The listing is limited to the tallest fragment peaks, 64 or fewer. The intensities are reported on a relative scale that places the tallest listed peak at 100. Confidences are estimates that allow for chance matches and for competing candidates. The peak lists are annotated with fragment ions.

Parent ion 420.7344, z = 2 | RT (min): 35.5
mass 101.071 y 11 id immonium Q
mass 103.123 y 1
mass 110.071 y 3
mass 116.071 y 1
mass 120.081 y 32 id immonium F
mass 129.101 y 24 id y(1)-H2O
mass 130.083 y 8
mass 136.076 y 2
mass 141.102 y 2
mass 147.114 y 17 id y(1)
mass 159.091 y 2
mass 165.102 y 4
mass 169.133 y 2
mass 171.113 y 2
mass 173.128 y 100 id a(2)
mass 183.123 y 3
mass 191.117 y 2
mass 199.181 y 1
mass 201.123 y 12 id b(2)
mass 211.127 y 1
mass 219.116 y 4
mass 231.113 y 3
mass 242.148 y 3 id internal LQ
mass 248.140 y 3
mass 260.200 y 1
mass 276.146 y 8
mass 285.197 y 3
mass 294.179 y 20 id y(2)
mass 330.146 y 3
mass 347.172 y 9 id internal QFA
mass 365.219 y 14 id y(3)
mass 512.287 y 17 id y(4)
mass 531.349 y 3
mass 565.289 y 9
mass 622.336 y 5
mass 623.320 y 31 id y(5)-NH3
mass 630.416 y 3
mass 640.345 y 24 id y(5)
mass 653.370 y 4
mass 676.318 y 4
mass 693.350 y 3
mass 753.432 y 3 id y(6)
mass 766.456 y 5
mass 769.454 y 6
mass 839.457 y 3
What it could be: {"SLQFAFK": 0.99}
Molecular formula: C41H61N9O10
Bonds covered: 6 of 6
Precursor neutral mass: 839.454 Da
Peptide ends: one end was not made by the enzyme

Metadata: The digestion used trypsin.